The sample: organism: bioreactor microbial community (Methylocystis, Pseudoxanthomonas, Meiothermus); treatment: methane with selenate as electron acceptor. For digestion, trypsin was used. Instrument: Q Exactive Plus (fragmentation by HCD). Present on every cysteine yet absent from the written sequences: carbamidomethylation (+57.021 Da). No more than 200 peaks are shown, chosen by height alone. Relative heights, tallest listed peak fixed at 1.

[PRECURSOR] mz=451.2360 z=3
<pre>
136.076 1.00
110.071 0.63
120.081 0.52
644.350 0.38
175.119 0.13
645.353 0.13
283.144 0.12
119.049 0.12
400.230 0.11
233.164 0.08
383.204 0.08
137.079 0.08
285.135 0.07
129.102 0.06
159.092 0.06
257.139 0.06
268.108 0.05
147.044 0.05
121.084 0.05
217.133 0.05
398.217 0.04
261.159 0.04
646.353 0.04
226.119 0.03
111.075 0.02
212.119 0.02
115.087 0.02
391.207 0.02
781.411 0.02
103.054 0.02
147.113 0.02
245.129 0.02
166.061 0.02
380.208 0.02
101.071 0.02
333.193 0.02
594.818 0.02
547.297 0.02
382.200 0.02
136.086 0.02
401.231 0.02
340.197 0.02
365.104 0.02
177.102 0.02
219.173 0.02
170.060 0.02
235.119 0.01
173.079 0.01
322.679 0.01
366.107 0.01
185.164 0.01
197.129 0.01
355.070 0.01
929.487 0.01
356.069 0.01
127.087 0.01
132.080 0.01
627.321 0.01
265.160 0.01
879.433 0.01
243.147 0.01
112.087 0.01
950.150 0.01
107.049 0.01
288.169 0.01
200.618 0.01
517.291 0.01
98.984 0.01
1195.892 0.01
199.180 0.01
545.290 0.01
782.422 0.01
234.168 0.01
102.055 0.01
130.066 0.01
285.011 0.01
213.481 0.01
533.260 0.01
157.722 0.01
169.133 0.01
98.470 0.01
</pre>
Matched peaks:
imm. Q: 101.071
imm. H: 110.071
imm. H isotope: 111.075
imm. R-NH3: 112.087
imm. F: 120.081
imm. F isotope: 121.084
imm. Y: 136.076
imm. Y isotope: 137.079
y1: 175.119
y3++: 200.618
internal PF-CO: 217.133
internal PQ: 226.119
internal FL-CO: 233.164
internal FL-CO isotope: 234.168
internal HP: 235.119
internal PF: 245.129
internal FH-CO: 257.139
internal FL: 261.159
a2: 283.144
internal FH: 285.135
y5++: 322.679
y3-NH3: 383.204
y6++: 391.207
internal LFH: 398.217
y3: 400.230
y3 isotope: 401.231
internal FLFH: 545.290
y4: 547.297
y9++: 594.818
y5-NH3: 627.321
y5: 644.350
y5 isotope: 645.353
y5 2nd isotope: 646.353
y6: 781.411
Top hit: YFLFHPFPQR
Reliability: very high
Close rivals: nothing close
Error: -0.9 ppm; Bond coverage: 6 of 9; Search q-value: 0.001; From protein: TonB-dependent receptor (F7D13_11040, A0ABX6EM50); Position in protein: 815-824; Neutral mass: 1350.686 Da; Residues whose order the peaks leave open: F2-F4, P8-Q9